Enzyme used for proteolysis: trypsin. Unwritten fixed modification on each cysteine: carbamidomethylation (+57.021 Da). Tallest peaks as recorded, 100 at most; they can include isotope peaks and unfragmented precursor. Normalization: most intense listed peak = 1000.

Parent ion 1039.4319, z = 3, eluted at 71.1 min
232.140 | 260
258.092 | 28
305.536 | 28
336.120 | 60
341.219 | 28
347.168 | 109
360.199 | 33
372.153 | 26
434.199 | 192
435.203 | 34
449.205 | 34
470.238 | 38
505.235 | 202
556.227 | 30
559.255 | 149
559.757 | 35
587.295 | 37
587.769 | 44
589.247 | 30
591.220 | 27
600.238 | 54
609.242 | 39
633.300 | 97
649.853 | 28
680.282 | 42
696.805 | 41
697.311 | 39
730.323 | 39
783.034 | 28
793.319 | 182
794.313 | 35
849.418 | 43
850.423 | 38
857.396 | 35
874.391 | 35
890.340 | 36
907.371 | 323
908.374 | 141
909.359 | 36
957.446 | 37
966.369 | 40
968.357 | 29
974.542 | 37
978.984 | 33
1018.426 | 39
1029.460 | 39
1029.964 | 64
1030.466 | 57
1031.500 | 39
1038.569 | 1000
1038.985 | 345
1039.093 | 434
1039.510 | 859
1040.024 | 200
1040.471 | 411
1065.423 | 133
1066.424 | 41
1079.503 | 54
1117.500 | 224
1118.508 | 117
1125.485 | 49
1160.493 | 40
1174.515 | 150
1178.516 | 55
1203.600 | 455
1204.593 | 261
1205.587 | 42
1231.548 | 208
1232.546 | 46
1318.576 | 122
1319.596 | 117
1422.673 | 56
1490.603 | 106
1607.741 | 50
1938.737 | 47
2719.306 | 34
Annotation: {"232.140": "y(2)+ +GR", "347.168": "y(3)+ +D", "434.199": "y(4)+ +S", "505.235": "y(5)+ +A", "633.300": "y(6)+ +Q", "793.319": "y(7)+ +C", "907.371": "y(8)+ +N", "1117.500": "y(10)+ +PL", "559.255": "y(10)++", "1174.515": "y(11)+ +G", "587.769": "y(11)++", "1231.548": "y(12)+ +G", "1318.576": "y(13)+ +S", "1490.603": "y(15)+ +GD", "1938.737": "y(19)+", "336.120": "b(3)+ +TSM[+15.9949]", "449.205": "b(4)+ +I", "609.242": "b(5)+ +C", "680.282": "b(6)+ +A", "909.359": "b(9)+ +GGD", "966.369": "b(10)+ +G", "1065.423": "b(11)+ +V", "1178.516": "b(12)+ +I", "890.340": "y(8)-NH3+", "591.220": "b(5)-H2O+", "730.323": "b(8)-CH4SO+", "1160.493": "b(12)-H2O+", "435.203": "y(4)+ iso1", "559.757": "y(10)++ iso1", "908.374": "y(8)+ iso1", "1066.424": "b(11)+ iso1", "1118.508": "y(10)+ iso1", "1232.546": "y(12)+ iso1"}
First choice: TSM[+15.9949]ICAGGDGVISSCNGDSGGPLNCQASDGR
How sure: almost certain, 99%
Modifications: oxidation on M3
Chemical formula: C118H194N40O51S4
Share of listed intensity explained: 39%
Backbone bonds with an ion: 20 of 30
Protein match: Chymotrypsin-like elastase family member 2A (CELA2A, P08217)
Protein positions: 198-228
Species: Homo sapiens
Observed mass: 3115.274 Da
Order not shown by the fragments: T1-M3, G7-D9, S13-N16, G17-D18, P22-L23, G30-R31